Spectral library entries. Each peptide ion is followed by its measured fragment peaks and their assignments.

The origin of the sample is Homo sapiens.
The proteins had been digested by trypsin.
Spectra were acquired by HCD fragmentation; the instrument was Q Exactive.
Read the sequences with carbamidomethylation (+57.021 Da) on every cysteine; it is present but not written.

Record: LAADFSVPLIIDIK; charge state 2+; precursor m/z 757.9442
120.081 / 26 = Imm-F
121.065 / 65
129.102 / 15 = y_1-H2O
131.070 / 7
133.086 / 58
147.081 / 9
147.113 / 8 = y_1
157.134 / 44 = a_2
159.092 / 5
165.091 / 31
177.112 / 11
183.149 / 5
185.129 / 72 = b_2
209.118 / 6
211.144 / 20
230.114 / 14
233.096 / 6
235.108 / 6
256.166 / 12 = b_3
258.108 / 14 = internal-AAD
260.197 / 15 = y_2
271.141 / 8
272.172 / 33
282.181 / 7
285.181 / 100
324.228 / 19 = internal-PLI
328.169 / 19
332.124 / 6
334.139 / 5 = internal-ADF
343.144 / 10
346.179 / 6
353.219 / 6
361.153 / 11
371.192 / 15 = b_4
375.224 / 14 = y_3
377.181 / 6
400.183 / 10
403.160 / 9
407.109 / 6
408.107 / 11
416.221 / 28
437.312 / 7 = internal-PLII
439.254 / 5
474.243 / 6
479.142 / 6
488.308 / 17 = y_4
499.258 / 28
502.229 / 5
517.269 / 17
552.339 / 40 = internal-PLIID
558.299 / 6
583.392 / 6
601.392 / 8 = y_5
627.315 / 7
665.426 / 6 = internal-PLIIDI
668.474 / 9
672.342 / 12
811.529 / 81 = y_7
910.598 / 11 = y_8
997.631 / 23 = y_9
1003.471 / 6
1144.700 / 9 = y_10
1259.721 / 6 = y_11
1330.763 / 7 = y_12
Confidence: 99%

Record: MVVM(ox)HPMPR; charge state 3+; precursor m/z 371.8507
84.045 / 6
84.081 / 9
86.097 / 26
91.058 / 24
100.076 / 4
101.071 / 18
104.053 / 37 = Imm-M
110.072 / 50 = Imm-H
111.044 / 6
115.087 / 22
120.081 / 5
129.055 / 13
129.066 / 5
129.102 / 14
143.082 / 20
147.065 / 4
147.113 / 5
153.102 / 4
155.118 / 11
156.077 / 11
158.100 / 17
166.086 / 6
171.149 / 7
175.119 / 16 = y_1
197.128 / 4
199.144 / 4
200.102 / 5
201.105 / 8
203.121 / 30 = a_2
219.116 / 5
221.104 / 5
229.101 / 4
231.116 / 5 = b_2
244.165 / 7
250.636 / 15 = y_4++
252.081 / 3
255.145 / 8 = y_2-NH3
258.090 / 4
267.000 / 4
268.978 / 11
269.107 / 7
271.140 / 5
272.172 / 20 = y_2
285.010 / 100
288.204 / 4
291.690 / 14
299.063 / 4
319.165 / 13 = y_5++
355.070 / 83
359.239 / 16
368.176 / 5
392.684 / 4 = y_6++
403.212 / 8 = y_3
407.191 / 5
410.219 / 4
413.222 / 4 = b_4-CH4SO
452.261 / 7
472.325 / 27
500.264 / 55 = y_4
516.256 / 8
538.232 / 4
583.359 / 7
600.383 / 17
637.323 / 11 = y_5
Confidence: 98%